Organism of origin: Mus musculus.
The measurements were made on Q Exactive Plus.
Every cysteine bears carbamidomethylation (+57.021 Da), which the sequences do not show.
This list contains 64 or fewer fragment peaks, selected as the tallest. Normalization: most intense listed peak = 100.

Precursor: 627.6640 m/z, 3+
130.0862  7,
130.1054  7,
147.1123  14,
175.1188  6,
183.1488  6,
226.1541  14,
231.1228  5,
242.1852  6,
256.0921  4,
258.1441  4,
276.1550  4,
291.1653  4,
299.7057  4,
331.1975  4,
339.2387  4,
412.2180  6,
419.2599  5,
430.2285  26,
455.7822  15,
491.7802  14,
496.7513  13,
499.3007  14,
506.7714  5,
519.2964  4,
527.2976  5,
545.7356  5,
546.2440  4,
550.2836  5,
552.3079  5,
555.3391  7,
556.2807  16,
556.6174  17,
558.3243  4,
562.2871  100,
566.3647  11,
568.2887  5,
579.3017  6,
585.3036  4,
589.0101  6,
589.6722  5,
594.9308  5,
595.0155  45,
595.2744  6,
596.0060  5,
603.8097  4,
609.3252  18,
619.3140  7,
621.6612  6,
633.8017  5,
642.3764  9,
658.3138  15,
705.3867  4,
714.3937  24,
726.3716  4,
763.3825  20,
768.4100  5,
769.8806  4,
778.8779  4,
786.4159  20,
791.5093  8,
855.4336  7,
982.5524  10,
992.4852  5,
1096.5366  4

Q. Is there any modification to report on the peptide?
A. Yes, namely phosphorylation on S10.

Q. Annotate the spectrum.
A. y4 (430.2285) | y13-H3PO4++ (714.3937) | y13++ (763.3825) | y7 (786.4159) | y11-H3PO4++ (609.3252) | y11++ (658.3138) | b9-H2O++ (455.7822) | y1 (147.1123) | int KP (226.1541) | b10-H3PO4++ (499.3007) | y9-H3PO4++ (496.7513) | b6 (566.3647) | b8 (791.5093) | y8-H3PO4 (855.4336) | y1-NH3 (130.0862) | int IK (242.1852) | prec-H2O+++ (621.6612) | y4-H2O (412.2180) | y9++ (545.7356) | y7-H2O (768.4100) | y2 (276.1550) | y2-H2O (258.1441) | y9++ isotope (546.2440) | y5 (558.3243) | int IKP (339.2387)

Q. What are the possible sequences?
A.
1) GGIKPIPKHS(+79.97)PMKPGEK	99%

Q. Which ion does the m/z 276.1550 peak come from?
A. Peak m/z 276.1550 -> y2: the last 2 residues (EK), charge 1+.

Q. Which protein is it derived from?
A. DNA ligase 3 (Lig3, P97386), residues 897 to 913.